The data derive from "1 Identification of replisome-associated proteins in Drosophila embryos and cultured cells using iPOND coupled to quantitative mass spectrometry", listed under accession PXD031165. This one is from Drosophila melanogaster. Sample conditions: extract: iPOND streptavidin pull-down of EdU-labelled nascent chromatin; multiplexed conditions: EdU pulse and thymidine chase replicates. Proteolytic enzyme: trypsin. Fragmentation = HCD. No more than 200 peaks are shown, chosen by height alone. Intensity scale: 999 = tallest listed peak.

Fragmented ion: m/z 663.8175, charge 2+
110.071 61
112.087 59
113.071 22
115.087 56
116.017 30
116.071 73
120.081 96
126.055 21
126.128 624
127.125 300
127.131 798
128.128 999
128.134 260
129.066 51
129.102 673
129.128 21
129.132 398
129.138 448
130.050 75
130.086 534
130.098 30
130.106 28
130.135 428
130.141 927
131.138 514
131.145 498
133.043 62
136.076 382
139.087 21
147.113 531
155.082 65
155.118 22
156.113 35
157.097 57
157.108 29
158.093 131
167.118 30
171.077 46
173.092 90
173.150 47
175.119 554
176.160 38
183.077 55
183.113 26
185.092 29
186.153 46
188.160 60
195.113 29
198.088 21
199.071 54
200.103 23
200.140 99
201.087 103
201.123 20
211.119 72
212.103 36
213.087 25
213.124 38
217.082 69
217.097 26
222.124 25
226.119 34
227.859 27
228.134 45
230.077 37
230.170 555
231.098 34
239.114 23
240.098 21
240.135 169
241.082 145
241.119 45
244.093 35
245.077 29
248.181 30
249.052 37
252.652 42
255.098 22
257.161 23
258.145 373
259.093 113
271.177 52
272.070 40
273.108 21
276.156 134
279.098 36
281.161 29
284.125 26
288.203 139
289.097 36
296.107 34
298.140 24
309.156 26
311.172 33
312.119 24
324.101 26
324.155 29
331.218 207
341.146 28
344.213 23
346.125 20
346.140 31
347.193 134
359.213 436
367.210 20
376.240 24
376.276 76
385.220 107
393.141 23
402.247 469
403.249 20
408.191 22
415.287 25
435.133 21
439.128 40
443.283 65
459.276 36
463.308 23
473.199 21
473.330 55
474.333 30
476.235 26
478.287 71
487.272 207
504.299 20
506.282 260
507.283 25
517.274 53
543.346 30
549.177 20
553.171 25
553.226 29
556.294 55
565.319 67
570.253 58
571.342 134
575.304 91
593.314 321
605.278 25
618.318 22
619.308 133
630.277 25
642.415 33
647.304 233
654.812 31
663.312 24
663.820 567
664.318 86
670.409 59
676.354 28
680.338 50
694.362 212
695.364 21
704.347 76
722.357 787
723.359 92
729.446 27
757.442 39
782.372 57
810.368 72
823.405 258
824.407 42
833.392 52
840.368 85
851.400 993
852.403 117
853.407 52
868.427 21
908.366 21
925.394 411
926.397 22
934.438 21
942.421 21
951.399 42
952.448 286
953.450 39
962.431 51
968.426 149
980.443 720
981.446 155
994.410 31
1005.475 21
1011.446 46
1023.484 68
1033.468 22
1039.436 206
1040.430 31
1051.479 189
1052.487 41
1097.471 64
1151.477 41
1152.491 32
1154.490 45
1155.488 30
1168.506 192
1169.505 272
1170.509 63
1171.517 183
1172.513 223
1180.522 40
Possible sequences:
#1 (tmt)-EQC(cam)YDNIR, probability 99%
Cleavages seen: 7 of 7 | Protein match: Coronin (coro, A0A0B4KEJ7) | Residues: 22-29 | Organism: Drosophila melanogaster | Order not fixed by the main ion series: none
Peak annotations:
175.119: y1 +R
288.203: y2 +I
402.247: y3 +N
517.274: y4 +D
680.338: y5 +Y
840.368: y6 +C(cam)
968.426: y7 +Q
359.213: b1 +(tmt)-E
487.272: b2 +Q
647.304: b3 +C(cam)
810.368: b4 +Y
925.394: b5 +D
1039.436: b6 +N
157.108: y1-H2O
158.093: y1-NH3
271.177: y2-NH3
385.220: y3-NH3
951.399: y7-NH3
630.277: b3-NH3
908.366: b5-NH3
331.218: a1
459.276: a2
619.308: a3
782.372: a4
1011.446: a6
654.812: precursor-H2O++
663.820: precursor++
393.141: internal YDN
439.128: internal C(cam)YD
553.171: internal C(cam)YDN
112.087: immonium R-NH3
133.043: immonium C(cam)
136.076: immonium Y
230.170: intact tag
126.128: reporter
127.125: reporter
127.131: reporter
128.128: reporter
128.134: reporter
129.128: reporter
129.132: reporter
129.138: reporter
130.135: reporter
130.141: reporter
131.138: reporter
131.145: reporter
403.249: y3 isotope
664.318: precursor++ isotope
926.397: b5 isotope